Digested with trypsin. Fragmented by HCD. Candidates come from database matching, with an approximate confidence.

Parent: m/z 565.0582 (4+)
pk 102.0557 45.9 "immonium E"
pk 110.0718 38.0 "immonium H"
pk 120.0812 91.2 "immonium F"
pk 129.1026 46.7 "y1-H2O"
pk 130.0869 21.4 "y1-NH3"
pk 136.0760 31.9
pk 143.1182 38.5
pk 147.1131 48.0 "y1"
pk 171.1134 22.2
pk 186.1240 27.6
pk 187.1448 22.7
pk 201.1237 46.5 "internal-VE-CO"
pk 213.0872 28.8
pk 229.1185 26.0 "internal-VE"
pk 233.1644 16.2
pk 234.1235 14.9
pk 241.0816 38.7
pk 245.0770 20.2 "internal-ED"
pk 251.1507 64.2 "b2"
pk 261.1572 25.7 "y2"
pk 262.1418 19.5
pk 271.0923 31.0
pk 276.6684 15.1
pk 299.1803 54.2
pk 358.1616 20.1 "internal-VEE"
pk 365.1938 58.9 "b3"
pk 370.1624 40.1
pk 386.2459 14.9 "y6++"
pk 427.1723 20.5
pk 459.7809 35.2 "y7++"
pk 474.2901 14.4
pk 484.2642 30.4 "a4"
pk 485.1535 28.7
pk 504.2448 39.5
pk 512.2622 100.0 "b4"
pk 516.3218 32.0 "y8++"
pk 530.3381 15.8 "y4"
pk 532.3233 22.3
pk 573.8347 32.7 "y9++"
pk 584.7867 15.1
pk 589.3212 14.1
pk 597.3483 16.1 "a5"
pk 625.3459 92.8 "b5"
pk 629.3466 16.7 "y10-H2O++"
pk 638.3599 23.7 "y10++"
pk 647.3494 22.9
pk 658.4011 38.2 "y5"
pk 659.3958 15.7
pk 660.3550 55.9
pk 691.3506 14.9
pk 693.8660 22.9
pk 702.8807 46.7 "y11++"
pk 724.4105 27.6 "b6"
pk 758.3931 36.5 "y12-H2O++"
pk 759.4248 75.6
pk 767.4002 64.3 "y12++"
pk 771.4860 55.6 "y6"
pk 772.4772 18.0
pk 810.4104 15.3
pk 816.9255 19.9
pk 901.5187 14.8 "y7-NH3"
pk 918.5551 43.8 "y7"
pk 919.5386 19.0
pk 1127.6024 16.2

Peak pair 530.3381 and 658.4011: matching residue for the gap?
The spacing of 128.0630 matches glutamine (Q), whose residue mass is 128.0586.

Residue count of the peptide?
18 amino acid residues.

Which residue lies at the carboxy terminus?
K = lysine.

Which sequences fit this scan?
LHNFLVEEEDLFLQRLNK
How sure: 99%
Competing matches: none found

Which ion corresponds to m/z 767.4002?
The annotation at m/z 767.4002 is y12++, which stands for the last 12 residues (EEEDLFLQRLNK), charge 2+.

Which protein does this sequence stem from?
E3 ubiquitin-protein ligase TRIM4 (TRIM4, Q9C037), residues 206 to 223.

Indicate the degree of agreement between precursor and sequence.
Calculated m/z: 565.0548; error: +5.9 ppm.

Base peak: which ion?
Ion: b4. m/z: 512.2622. Corresponds to the first 4 residues (LHNF), charge 1+.